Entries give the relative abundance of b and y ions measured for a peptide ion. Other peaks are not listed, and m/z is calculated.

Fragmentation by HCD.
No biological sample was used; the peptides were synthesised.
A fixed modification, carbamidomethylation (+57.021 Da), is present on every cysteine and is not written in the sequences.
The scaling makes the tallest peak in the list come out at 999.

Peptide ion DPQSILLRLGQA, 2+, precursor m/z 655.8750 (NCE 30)
- 770.488 | 999 y7
- 970.604 | 759 y9
- 657.404 | 529 y6
- 883.572 | 490 y8
- 544.320 | 400 y5
- 428.178 | 310 b4
- 598.362 | 240 y11++
- 341.146 | 210 b3
- 1098.663 | 210 y10
- 1093.636 | 160 b10
- 213.087 | 140 b2
- 654.346 | 130 b6
- 923.531 | 120 b8
- 388.219 | 80 y4
- 218.114 | 70 y2
- 275.135 | 60 y3
- 541.262 | 60 b5

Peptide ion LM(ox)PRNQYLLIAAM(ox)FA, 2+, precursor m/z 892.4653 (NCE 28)
- 573.310 | 999 b9++
- 1258.698 | 929 b10
- 665.371 | 819 b11++
- 384.159 | 749 y3
- 629.852 | 749 b10++
- 1145.614 | 639 b9
- 1329.735 | 529 b11
- 700.890 | 519 b12++
- 1400.772 | 410 b12
- 516.768 | 370 b8++
- 1032.530 | 290 b8
- 526.233 | 280 y5
- 455.196 | 250 y4
- 237.123 | 240 y2
- 261.127 | 160 b2
- 639.317 | 160 y6
- 919.445 | 120 b7
- 774.407 | 110 b13++
- 1523.804 | 100 y13
- 756.382 | 90 b6
- 762.406 | 80 y13++

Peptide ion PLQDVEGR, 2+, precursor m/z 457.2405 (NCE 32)
- 703.337 | 999 y6
- 816.421 | 549 y7
- 575.278 | 440 y5
- 460.251 | 310 y4
- 211.144 | 270 b2
- 175.119 | 260 y1
- 232.140 | 230 y2
- 361.183 | 90 y3
- 339.203 | 70 b3
- 454.230 | 50 b4
- 352.172 | 30 y6++
- 408.714 | 10 y7++
- 553.298 | 10 b5

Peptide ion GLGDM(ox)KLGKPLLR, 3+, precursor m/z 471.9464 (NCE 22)
- 622.363 | 999 y11++
- 498.340 | 200 y4
- 171.113 | 140 b2
- 249.674 | 80 y4++
- 458.750 | 80 b9++
- 536.339 | 60 y9++
- 593.852 | 50 y10++
- 683.456 | 20 y6
- 916.492 | 20 b9
- 175.119 | 10 y1
- 228.134 | 10 b3
- 731.376 | 10 b7
- 788.397 | 10 b8